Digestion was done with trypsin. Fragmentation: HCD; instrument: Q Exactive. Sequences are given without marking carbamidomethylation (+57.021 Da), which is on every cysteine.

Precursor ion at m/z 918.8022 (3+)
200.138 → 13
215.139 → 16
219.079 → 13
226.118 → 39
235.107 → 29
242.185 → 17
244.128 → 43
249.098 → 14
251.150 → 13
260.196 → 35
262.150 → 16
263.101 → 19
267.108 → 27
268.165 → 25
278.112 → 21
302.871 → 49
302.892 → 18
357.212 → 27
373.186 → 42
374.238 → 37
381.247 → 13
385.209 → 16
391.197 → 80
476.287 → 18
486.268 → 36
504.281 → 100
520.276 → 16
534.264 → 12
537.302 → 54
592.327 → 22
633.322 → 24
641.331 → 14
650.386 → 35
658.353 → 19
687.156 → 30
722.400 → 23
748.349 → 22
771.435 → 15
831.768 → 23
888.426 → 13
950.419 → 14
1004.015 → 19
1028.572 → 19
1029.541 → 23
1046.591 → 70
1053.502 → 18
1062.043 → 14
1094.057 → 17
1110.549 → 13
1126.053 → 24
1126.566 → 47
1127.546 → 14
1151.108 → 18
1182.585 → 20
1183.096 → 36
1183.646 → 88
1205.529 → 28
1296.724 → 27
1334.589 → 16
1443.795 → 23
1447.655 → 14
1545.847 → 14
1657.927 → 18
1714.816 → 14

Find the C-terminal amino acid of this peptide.
Lysine (K).

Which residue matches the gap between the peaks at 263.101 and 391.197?
The step is 128.096; lysine (K) has residue mass 128.095 and matches it.

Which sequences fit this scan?
1) FDKIEDMAM[+15.9949]LTFLHEPAVLYNLK: probable
2) FDKIEDM[+15.9949]AMLTFLHEPAVLYNLK: unlikely
These differ only in where the modification sits.

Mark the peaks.
215.139 [int LT] | 219.079 [int AM[+15.9949]] | 235.107 [a2+] | 242.185 [y2-H2O+] | 244.128 [b4-NH3++] | 249.098 [int HE-H2O] | 251.150 [int LH] | 260.196 [y2+] | 263.101 [b2+] | 267.108 [int HE] | 268.165 [int PAV] | 278.112 [int YN] | 357.212 [y3-NH3+] | 373.186 [b3-H2O+] | 374.238 [y3+] | 381.247 [int PAVL] | 391.197 [b3+] | 476.287 [a4+] | 486.268 [b4-H2O+] | 504.281 [b4+] | 520.276 [y4-NH3+] | 537.302 [y4+] | 592.327 [y10++] | 633.322 [b5+] | 650.386 [y5+] | 658.353 [int PAVLYN] | 722.400 [y12++] | 748.349 [b6+] | 950.419 [b8+] | 1004.015 [y17++] | 1028.572 [y9-H2O+] | 1046.591 [y9+] | 1094.057 [y19-CH4SO++] | 1126.053 [y19++] | 1182.585 [y20++] | 1183.096 [y20++ iso1] | 1183.646 [y10+] | 1296.724 [y11+] | 1443.795 [y12+] | 1657.927 [y14+]

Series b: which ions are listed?
b2, b3, b4, b5, b6 and b8.

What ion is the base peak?
Peak m/z 504.281 -> b4+: the first 4 residues (FDKI), charge 1+.